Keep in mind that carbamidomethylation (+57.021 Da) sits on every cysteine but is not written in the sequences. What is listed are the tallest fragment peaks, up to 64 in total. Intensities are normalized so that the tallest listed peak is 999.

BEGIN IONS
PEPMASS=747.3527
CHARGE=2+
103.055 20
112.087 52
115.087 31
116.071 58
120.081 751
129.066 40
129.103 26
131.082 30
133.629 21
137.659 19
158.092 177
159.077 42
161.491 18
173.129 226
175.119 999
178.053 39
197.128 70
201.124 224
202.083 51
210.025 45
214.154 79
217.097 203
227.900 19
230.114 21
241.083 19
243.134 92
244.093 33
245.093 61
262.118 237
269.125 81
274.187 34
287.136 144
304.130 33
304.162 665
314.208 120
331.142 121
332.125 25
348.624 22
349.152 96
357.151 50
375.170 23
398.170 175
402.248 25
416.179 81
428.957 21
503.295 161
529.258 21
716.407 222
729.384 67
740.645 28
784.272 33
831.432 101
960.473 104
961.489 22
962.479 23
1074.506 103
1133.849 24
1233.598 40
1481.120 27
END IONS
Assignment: FNSANEDNVTQVR
Reliability: confident
Molecular formula: C61H96N20O24; Calculated monoisotopic mass: 1492.6906 Da; Mass error: +0.1 ppm; Intensity explained: 61%; Source protein: Catalase (Cat, P24270); Position in protein: 432-444; Organism: Mus musculus
Peak labels:
y1+ 175.12
y2+ 274.19
y3+ 402.25
y4+ 503.30
y6+ 716.41
y7+ 831.43
y8+ 960.47
y9+ 1074.51
b2+ 262.12
b3+ 349.15
y1-NH3+ 158.09
b2-NH3+ 245.09
b3-H2O+ 331.14
b3-NH3+ 332.13
internal SA-CO 131.08
internal SA 159.08
internal VT-CO 173.13
internal VT 201.12
internal NS 202.08
internal TQ 230.11
internal NE 244.09
R-NH3 immonium 112.09
F immonium 120.08

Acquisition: The sample analysed here came from Mus musculus. Recorded for this sample: material: heart mitochondria; extract: digitonin, BN-PAGE gel slices. The sample was digested using trypsin. For these measurements the instrument was Q Exactive. The software merged each recognised isotope cluster into one peak at charge 1.